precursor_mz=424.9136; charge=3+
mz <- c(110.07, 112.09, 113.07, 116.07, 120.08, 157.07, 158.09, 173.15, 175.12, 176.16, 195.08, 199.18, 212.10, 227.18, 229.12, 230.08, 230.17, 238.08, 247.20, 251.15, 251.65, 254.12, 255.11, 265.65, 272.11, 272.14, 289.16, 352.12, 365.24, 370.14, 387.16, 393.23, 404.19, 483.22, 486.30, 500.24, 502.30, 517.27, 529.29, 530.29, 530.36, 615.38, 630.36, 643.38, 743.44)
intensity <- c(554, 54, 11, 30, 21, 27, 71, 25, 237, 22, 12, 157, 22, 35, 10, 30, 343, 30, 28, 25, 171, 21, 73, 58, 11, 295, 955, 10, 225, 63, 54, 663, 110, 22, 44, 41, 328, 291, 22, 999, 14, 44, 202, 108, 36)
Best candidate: [TMT6plex]-YHLIIDNR (very high, 99%)
PTMs: a TMT 6/10/11-plex tag on the N-terminus
Formula: C55[13C]4H94N15[15N]O15
Calculated monoisotopic mass: 1271.7189 Da
Mass error: +0.0 ppm
Intensity explained: 90%
Bonds covered: 7 of 7
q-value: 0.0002
Specificity: one end was not made by the enzyme
Order not shown by the fragments: none
Labelled peaks: 530.29 b(2); 289.16 y(2); 393.23 b(1); 110.07 Imm-H; 230.17 tag ion; 502.30 a(2); 272.14 y(2)-NH3; 517.27 y(4); 175.12 y(1); 365.24 a(1); 630.36 y(5); 199.18 internal-LI-CO; 404.19 y(3); 643.38 b(3); 158.09 y(1)-NH3; 265.65 b(2)^2; 387.16 y(3)-NH3; 112.09 Imm-R-NH3; 615.38 a(3); 500.24 y(4)-NH3; 743.44 y(6); 227.18 internal-LI; 230.08 internal-DN; 251.15 internal-HL; 229.12 internal-ID

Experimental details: Species sampled: Homo sapiens. Sample conditions: material: lysate mix of HEK293, K-562, HepG2 cells and placenta; method: kinobeads pull-down, TMT labelled. Protease: trypsin.